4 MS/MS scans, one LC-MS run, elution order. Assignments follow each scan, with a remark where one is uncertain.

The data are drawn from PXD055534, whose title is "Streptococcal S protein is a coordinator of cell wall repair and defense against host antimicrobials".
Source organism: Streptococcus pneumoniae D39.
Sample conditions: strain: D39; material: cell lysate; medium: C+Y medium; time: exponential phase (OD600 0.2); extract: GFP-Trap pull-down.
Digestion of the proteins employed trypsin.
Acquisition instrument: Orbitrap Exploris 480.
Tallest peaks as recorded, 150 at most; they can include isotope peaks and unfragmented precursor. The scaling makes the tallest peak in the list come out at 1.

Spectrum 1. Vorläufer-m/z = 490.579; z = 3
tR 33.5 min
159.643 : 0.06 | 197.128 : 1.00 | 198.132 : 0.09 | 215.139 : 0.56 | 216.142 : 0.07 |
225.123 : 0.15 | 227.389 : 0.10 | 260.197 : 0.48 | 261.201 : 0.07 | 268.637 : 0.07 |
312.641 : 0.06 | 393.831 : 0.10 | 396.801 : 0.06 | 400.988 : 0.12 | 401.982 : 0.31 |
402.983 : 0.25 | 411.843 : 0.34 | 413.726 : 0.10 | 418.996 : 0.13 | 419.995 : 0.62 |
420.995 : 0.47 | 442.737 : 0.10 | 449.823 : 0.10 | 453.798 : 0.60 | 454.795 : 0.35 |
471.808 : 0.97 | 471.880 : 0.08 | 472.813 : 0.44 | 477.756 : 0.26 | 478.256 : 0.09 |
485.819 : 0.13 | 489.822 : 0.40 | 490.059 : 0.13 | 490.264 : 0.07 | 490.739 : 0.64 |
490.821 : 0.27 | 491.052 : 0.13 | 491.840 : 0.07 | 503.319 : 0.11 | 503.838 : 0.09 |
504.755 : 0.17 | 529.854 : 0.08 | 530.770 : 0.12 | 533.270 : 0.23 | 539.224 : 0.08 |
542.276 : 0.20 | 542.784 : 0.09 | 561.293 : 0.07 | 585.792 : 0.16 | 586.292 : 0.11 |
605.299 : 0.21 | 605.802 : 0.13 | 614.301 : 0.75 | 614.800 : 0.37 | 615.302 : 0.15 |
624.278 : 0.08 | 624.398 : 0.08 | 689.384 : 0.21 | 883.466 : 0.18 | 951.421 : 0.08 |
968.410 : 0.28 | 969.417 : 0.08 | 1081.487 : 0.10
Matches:
#1 EIGSEAGHADKDLK | very strong, 99%
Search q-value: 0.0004
Precursor neutral mass: 1468.715 Da
Fragment matches:
215.139 → a2
216.142 → a2 13C
225.123 → b2-H2O
260.197 → y2
261.201 → y2 13C
413.726 → y7(2+)
477.756 → y9(2+)
478.256 → y9(2+) 13C
503.319 → y4
533.270 → y10-H2O(2+)
542.276 → y10(2+)
585.792 → y11(2+)
586.292 → y11(2+) 13C
605.299 → y12-H2O(2+)
605.802 → y12-H2O(2+) 13C
614.301 → y12(2+)
614.800 → y12(2+) 13C
615.302 → y12(2+) 13C2
689.384 → y6
883.466 → y8

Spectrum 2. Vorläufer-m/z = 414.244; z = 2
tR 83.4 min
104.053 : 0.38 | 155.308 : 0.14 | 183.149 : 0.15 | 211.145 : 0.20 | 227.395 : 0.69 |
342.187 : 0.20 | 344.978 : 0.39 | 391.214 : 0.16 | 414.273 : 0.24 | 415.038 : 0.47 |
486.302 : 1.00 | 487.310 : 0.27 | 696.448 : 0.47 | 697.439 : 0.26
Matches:
#1 MPIPTLR | moderate, 65%
Precursor neutral mass: 826.473 Da
Fragment matches:
104.053 → imm(M)
183.149 → internal PI-CO
211.145 → internal PI
342.187 → b3
486.302 → y4
487.310 → y4 13C
696.448 → y6

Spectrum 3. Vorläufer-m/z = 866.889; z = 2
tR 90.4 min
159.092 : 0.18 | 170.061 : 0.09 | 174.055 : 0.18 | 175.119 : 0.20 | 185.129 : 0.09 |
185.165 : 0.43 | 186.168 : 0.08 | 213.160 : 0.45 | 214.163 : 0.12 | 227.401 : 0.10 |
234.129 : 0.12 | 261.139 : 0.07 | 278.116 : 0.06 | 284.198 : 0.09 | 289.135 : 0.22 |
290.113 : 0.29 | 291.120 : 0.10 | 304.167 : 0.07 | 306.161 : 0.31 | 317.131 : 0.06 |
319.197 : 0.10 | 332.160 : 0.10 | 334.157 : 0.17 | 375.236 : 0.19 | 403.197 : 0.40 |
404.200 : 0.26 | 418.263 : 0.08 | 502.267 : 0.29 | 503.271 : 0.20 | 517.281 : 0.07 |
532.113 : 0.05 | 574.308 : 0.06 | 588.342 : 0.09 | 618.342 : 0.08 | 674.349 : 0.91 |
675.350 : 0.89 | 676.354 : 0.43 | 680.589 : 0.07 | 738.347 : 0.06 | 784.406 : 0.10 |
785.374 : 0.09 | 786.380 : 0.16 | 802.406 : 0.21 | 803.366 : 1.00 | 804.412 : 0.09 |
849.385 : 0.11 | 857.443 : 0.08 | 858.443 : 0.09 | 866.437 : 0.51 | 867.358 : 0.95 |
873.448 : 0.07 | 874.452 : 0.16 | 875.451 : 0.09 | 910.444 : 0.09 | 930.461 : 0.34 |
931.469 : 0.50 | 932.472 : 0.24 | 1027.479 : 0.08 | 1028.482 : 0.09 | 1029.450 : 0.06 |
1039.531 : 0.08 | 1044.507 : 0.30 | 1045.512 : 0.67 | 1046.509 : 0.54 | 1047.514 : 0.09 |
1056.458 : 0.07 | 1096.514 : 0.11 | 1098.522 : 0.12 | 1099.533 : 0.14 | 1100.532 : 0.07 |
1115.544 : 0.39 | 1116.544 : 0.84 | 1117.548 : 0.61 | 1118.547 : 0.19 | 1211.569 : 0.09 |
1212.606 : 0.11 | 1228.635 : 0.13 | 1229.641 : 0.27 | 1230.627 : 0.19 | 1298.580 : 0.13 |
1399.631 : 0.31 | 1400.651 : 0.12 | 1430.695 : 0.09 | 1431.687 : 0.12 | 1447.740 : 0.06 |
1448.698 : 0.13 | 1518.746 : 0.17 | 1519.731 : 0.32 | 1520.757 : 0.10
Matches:
#1 WFTSDGEEYAEVTAK | strong, 90%
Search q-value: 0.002
Precursor neutral mass: 1731.763 Da
Fragment matches:
159.092 → imm(W)
306.161 → a2
319.197 → y3
334.157 → b2
418.263 → y4
618.342 → y6
910.444 → y8
1096.514 → y10
1298.580 → y12
1399.631 → y13

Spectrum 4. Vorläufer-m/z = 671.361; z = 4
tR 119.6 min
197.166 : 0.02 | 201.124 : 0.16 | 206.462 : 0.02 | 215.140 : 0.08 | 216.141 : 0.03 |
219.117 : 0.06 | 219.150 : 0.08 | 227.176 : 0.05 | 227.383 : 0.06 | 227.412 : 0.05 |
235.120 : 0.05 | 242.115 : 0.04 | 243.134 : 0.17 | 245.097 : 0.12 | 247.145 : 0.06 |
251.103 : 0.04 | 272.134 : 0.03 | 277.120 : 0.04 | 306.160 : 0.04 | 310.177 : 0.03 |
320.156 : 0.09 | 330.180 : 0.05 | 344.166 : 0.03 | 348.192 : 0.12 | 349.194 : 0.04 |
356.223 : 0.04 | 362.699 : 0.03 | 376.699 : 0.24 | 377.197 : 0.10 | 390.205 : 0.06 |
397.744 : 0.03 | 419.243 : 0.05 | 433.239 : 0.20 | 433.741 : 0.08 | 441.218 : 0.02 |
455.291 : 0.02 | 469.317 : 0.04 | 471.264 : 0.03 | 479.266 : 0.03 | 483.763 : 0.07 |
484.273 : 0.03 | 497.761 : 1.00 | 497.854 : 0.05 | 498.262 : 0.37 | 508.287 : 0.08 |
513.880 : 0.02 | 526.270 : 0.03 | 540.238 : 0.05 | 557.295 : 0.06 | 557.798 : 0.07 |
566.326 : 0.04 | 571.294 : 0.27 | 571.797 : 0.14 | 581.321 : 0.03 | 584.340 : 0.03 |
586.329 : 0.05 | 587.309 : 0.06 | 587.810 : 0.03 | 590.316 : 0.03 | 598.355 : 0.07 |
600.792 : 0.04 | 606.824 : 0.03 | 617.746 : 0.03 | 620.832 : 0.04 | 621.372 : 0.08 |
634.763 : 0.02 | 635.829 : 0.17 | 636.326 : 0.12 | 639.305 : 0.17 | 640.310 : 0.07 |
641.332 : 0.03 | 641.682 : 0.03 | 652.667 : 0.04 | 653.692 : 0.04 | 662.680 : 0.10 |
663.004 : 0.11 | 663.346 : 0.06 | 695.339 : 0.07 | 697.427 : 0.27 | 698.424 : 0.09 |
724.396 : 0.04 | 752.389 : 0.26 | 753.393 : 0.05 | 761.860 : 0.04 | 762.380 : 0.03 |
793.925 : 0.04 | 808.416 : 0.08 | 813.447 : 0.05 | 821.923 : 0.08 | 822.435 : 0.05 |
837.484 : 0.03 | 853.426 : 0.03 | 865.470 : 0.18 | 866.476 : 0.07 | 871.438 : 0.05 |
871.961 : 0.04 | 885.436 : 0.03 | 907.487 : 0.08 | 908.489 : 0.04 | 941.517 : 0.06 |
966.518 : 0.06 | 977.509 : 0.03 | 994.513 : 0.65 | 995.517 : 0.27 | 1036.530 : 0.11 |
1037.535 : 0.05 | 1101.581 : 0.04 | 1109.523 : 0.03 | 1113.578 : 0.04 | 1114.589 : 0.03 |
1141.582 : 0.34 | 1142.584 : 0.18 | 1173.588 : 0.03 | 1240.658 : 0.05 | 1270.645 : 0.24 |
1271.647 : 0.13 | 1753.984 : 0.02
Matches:
#1 KNLIEVPM[Oxidation]VGTTIPHEVLSEFGGAK | very strong, 99%
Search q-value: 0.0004
Precursor neutral mass: 2681.415 Da
Fragment matches:
201.124 → y2-NH3
344.166 → internal VPM[Oxidation]
356.223 → b3
397.744 → b7(2+)
455.291 → internal LIEV
469.317 → b4
471.264 → b8(2+)
479.266 → y5
581.321 → b5-NH3
587.309 → y11(2+)
587.810 → y11(2+) 13C
598.355 → b5
635.829 → y12(2+)
636.326 → y12(2+) 13C
662.680 → y19(3+)
663.346 → internal PHEVLS
695.339 → y7
697.427 → b6
808.416 → y8
821.923 → y16(2+)
822.435 → b23(3+)
907.487 → y9
908.489 → y9 13C
941.517 → b8
1036.530 → y10
1037.535 → y10 13C
1173.588 → y11
1270.645 → y12
1271.647 → y12 13C